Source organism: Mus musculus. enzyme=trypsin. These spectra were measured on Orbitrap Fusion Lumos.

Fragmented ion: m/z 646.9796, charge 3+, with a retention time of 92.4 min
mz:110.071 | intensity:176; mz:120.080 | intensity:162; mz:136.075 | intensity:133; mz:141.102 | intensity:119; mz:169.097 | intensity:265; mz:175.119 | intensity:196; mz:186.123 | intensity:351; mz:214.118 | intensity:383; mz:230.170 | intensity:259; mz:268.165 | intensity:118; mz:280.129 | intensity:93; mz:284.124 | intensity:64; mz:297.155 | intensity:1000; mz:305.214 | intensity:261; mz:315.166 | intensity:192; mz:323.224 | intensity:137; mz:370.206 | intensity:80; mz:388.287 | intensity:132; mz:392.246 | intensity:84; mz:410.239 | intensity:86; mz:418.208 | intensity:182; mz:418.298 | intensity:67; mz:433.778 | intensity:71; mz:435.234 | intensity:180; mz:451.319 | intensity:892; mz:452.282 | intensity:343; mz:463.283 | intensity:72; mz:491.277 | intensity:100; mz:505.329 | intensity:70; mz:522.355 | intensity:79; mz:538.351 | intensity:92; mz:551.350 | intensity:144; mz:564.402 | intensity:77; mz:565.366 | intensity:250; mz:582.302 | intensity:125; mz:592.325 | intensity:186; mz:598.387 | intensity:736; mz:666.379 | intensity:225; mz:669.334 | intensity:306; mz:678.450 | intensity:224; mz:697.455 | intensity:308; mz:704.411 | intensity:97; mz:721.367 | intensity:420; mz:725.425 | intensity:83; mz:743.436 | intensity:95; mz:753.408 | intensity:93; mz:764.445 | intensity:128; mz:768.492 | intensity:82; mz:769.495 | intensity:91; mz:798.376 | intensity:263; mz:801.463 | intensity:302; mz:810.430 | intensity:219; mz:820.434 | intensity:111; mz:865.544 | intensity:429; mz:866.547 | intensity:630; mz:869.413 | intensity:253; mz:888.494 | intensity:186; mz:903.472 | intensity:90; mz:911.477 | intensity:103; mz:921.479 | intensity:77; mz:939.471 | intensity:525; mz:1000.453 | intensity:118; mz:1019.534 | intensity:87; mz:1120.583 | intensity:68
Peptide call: [TMTpro]-FVDSGEMAESFPYR - confident
Elemental formula: C81[13C]7H128N18[15N]2O27S; Precursor mass error: +0.8 ppm; Cleavages seen: 12 of 13; From protein: Histone acetyltransferase p300 (Ep300, B2RWS6); Location: 1342-1355; Organism: Mus musculus; Order taken from the database: P12-Y13
Matched peaks: 120.080 [imm(F)] | 136.075 [imm(Y)] | 175.119 [y1] | 305.214 [intact tag] | 418.208 [y3-NH3] | 435.234 [y3] | 452.282 [b1] | 551.350 [b2] | 582.302 [y4] | 666.379 [b3] | 669.334 [y5] | 753.408 [b4] | 798.376 [y6] | 810.430 [b5] | 869.413 [y7] | 911.477 [a6] | 939.471 [b6] | 1000.453 [y8]